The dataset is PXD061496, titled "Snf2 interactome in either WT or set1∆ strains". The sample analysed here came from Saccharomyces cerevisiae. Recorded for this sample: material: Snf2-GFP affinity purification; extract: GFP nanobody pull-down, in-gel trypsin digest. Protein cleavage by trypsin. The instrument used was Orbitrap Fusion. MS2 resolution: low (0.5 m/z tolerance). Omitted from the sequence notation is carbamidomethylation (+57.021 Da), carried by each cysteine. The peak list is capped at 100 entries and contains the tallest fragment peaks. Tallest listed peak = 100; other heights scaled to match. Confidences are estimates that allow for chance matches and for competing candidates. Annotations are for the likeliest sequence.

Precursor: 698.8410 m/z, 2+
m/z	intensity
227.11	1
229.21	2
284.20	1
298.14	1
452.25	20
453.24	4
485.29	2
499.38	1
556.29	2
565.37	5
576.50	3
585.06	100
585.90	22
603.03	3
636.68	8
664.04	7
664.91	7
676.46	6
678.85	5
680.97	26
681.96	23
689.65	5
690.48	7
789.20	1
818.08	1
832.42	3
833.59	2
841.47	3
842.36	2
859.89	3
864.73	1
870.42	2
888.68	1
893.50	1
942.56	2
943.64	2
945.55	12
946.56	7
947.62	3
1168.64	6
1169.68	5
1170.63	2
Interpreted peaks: 229.21 -> b2+; 452.25 -> y4+; 453.24 -> y4+ 13C; 556.29 -> b5+; 565.37 -> y5+; 585.06 -> y10++; 676.46 -> y6-H2O+; 832.42 -> b7+; 833.59 -> b7+ 13C; 841.47 -> y7+; 942.56 -> y8+; 943.64 -> y8+ 13C; 945.55 -> b8+; 946.56 -> b8+ 13C; 1168.64 -> y10+; 1169.68 -> y10+ 13C; 1170.63 -> b10+
Proposed peptides:
* VEPETFEIPQAH, 0.99
Mods: none
Mass error: +0.3 ppm
Organism: Saccharomyces cerevisiae
Neutral mass: 1395.667 Da
Residues whose order the peaks leave open: V1-E2, P3-E4, F6-E7, P9-Q10, A11-H12